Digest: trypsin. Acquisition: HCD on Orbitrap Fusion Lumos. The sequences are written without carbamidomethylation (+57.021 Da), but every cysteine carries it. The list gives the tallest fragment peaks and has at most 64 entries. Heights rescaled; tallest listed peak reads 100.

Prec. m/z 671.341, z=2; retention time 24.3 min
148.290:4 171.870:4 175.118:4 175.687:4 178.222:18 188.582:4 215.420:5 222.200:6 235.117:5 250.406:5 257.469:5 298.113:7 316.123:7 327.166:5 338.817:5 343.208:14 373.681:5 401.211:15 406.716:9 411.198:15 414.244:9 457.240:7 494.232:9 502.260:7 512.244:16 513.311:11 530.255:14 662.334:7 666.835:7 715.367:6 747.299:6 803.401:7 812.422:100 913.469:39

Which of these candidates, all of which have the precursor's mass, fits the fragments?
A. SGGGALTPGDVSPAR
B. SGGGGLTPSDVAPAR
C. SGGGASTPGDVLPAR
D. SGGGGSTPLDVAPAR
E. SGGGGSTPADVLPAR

B fits best.

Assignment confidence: near certain
Explained peaks:
175.118 y1
298.113 b5-H2O
316.123 b5
343.208 y3
406.716 y8(2+)
411.198 b6-H2O
414.244 y4
457.240 y9(2+)
502.260 a7
512.244 b7-H2O
513.311 y5
530.255 b7
662.334 precursor-H2O(2+)
715.367 y7
812.422 y8
913.469 y9